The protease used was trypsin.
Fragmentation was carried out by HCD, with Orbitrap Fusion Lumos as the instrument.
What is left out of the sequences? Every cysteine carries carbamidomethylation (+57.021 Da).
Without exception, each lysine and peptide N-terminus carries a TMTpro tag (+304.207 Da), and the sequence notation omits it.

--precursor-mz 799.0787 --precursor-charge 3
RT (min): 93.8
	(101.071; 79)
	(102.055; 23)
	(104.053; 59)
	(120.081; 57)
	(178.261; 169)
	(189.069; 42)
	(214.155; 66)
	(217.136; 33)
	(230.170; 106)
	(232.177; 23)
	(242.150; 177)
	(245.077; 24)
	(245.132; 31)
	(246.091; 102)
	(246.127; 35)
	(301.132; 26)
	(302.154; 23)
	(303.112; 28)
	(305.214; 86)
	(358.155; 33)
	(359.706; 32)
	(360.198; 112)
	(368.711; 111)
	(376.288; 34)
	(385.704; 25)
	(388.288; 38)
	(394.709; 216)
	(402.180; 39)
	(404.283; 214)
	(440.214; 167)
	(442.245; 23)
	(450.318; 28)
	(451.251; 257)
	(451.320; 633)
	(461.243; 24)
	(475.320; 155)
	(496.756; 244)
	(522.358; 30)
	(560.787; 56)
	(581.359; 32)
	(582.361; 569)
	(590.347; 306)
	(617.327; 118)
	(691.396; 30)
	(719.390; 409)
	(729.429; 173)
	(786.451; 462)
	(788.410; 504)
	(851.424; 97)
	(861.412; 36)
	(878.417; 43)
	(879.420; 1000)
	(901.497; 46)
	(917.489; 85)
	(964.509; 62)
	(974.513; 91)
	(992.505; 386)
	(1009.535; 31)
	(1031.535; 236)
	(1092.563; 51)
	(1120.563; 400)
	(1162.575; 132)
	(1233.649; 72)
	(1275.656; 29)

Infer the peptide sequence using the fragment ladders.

The precursor sits at m/z 799.0787 with charge 3+, so the neutral mass is 2394.214 Da.

y-ion ladder, read starting at the C-terminus, from H2O plus a proton (19.018):
y1 451.320: +432.302 = K(+304.21)
y2 582.361: +131.041 = M
y3 729.429: +147.068 = F
y4 786.451: +57.022 = G
y5 917.489: +131.038 = M
y6 974.513: +57.024 = G
y7 1031.535: +57.022 = G
y8 1162.575: +131.040 = M
y9 1275.656: +113.081 = L/I
Beyond the last y ion, up to the whole peptide (MH+): 1119.57 = a gap, left open

Beginning at a proton (1.007), read the b ions from the N-terminus:
b1 404.283: +403.276 = V with the terminal +304.21
b2 475.320: +71.037 = A
b3 590.347: +115.027 = D
b4 719.390: +129.043 = E
b5 879.420: +160.030 = C(+57.02)
b6 992.505: +113.085 = L/I
b7 1120.563: +128.058 = Q
b8 1233.649: +113.086 = L/I

The peptide in the match is VADECIQIMGGMGFMK, at 2394.206 Da by calculation. The masses do not tell L from I, so that choice is not read from the ladders.

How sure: very high
Peaks accounted for: 101.071 immonium Q; 102.055 immonium E; 104.053 immonium M; 120.081 immonium F; 189.069 int. MG; 214.155 int. IQ-CO; 217.136 int. IM-CO; 242.150 int. IQ; 245.077 int. DE; 245.132 int. IM; 246.091 int. MGG; 302.154 int. IMG; 303.112 int. GGMG; 305.214 whole tag; 376.288 a1; 402.180 int. CIQ; 404.283 b1; 451.320 y1; 475.320 b2; 582.361 y2; 590.347 b3; 691.396 a4; 719.390 b4; 729.429 y3; 786.451 y4; 851.424 a5; 861.412 b5-H2O; 879.420 b5; 917.489 y5; 964.509 a6; 974.513 y6; 992.505 b6; 1031.535 y7; 1092.563 a7; 1120.563 b7; 1162.575 y8; 1233.649 b8; 1275.656 y9